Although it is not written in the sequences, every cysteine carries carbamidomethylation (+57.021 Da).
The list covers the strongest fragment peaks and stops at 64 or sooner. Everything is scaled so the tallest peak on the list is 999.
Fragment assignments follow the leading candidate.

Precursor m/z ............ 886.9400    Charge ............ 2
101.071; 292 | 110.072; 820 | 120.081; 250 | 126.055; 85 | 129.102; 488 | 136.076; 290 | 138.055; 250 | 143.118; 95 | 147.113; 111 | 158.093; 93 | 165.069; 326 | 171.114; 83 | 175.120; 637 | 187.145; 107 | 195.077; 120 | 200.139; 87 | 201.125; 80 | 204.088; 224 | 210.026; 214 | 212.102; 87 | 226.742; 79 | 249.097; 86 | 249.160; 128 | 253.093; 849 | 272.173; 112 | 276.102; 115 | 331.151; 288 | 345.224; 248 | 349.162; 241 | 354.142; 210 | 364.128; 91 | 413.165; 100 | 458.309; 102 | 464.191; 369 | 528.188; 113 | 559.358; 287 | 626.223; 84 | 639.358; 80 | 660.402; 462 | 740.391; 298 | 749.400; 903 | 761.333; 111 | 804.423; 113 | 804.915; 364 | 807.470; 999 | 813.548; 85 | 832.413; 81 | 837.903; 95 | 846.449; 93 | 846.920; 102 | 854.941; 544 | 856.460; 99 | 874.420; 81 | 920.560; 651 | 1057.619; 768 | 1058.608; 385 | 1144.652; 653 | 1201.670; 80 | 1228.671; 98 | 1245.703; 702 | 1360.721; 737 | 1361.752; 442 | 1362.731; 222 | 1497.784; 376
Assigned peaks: 101.071 [imm. Q]; 110.072 [imm. H]; 120.081 [imm. F]; 143.118 [int(LG-CO)]; 158.093 [y1-NH3]; 171.114 [int(LG)]; 175.120 [y1]; 212.102 [b2-CH4SO]; 253.093 [int(HD)]; 276.102 [b2]; 345.224 [y3]; 349.162 [b3-CH4SO]; 354.142 [int(HDT)]; 413.165 [b3]; 458.309 [y4]; 464.191 [b4-CH4SO]; 528.188 [b4]; 559.358 [y5]; 660.402 [y6]; 740.391 [y13-H2O^2+]; 749.400 [y13^2+]; 804.423 [y14-H2O^2+]; 804.915 [y14-NH3^2+]; 807.470 [y7]; 854.941 [p-CH4SO^2+]; 920.560 [y8]; 1057.619 [y9]; 1144.652 [y10]; 1228.671 [y11-NH3]; 1245.703 [y11]; 1360.721 [y12]; 1497.784 [y13]
Potential peptides:
1. M(+15.99)QHDTSHLFTTLGLR	very strong, 99%
Modifications: oxidation on M1; Molecular formula: C76H121N23O24S; Calculated mass: 1771.8676 Da; Neutral mass: 1771.865 Da

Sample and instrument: The biological material was derived from Homo sapiens. Sample conditions: material: ejaculated spermatozoa. The protease used was trypsin. Fragmentation type: HCD.